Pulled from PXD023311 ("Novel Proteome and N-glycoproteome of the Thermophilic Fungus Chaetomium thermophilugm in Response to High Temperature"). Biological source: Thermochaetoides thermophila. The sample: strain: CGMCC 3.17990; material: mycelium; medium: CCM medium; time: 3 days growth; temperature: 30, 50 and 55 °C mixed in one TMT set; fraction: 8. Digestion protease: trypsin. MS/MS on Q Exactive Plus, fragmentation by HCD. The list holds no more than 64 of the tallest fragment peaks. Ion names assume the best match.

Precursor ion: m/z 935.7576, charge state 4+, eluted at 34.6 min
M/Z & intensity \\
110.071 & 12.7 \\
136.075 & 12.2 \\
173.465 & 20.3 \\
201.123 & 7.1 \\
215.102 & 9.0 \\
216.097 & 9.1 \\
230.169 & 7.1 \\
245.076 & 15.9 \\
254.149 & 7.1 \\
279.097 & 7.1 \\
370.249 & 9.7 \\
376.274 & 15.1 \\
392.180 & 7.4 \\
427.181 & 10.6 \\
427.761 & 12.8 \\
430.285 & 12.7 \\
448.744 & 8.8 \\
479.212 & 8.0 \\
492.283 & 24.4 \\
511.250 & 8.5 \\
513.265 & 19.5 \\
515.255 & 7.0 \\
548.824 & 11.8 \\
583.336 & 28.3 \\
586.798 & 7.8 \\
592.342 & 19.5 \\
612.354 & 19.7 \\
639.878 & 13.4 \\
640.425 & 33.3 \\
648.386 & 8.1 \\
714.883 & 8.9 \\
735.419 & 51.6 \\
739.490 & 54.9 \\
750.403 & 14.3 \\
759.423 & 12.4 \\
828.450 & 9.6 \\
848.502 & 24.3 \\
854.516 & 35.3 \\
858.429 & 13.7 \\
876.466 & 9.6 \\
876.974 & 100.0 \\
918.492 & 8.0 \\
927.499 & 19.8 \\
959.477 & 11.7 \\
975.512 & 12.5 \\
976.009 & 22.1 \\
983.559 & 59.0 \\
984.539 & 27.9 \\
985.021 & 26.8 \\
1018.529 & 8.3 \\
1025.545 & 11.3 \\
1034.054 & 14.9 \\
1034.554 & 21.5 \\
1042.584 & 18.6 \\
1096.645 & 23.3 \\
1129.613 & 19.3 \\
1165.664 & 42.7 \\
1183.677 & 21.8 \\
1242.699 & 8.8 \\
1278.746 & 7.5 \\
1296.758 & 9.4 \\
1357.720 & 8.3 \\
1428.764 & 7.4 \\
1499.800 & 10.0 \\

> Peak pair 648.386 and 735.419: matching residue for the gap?
The gap equals 87.033 and corresponds to serine (S), which has a residue mass of 87.032.

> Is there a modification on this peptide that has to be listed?
Yes, the peptide carries a TMT 6/10/11-plex tag on the N-terminus, carbamidomethylation on H25 and a TMT 6/10/11-plex tag on K31.

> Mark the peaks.
y1 +K[TMT6plex] 376.274
y4 +SNA 648.386
y5 +S 735.419
y6 +I 848.502
y7 +H[Carbamidomethyl] 1042.584
y8 +S 1129.613
y9 +L 1242.699
y10 +D 1357.720
y11 +A 1428.764
y11^2 714.883
y12 +A 1499.800
y12^2 750.403
y14^2 +GV 828.450
y15^2 +P 876.974
y16^2 +T 927.499
y18^2 +VN 1034.054
b2 +[TMT6plex]-LS 430.285
b4 +PL 640.425
b5 +V 739.490
b6 +D 854.516
b7 +E 983.559
b8 +L 1096.645
b9 +S 1183.677
b10 +L 1296.758
y16-H2O^2 918.492
y17-H2O^2 975.512
y17-NH3^2 976.009
b9-H2O 1165.664
b10-H2O 1278.746
LS internal 201.123
VD internal 215.102
NT internal 216.097
DE internal 245.076
PGV internal 254.149
YD internal 279.097
LYD internal 392.180
SLYD internal 479.212
PGVAAD internal 511.250
H immonium 110.071
Y immonium 136.075
whole tag 230.169
y18^2 13C 1034.554

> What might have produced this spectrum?
[TMT6plex]-LSPLVDELSLYDVVNTPGVAADLSH[Carbamidomethyl]ISSNAK[TMT6plex] (90%)

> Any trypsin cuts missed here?
None present.

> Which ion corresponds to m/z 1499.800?
m/z 1499.800 represents y12, namely the last 12 residues (AADLSHISSNAK), charge 1+.

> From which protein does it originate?
Malate dehydrogenase (CTHT_0070260, G0SHJ7, Chaetomium thermophilum), residues 23 to 53.

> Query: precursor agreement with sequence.
We calculate m/z 935.7594, so the error is -1.9 ppm.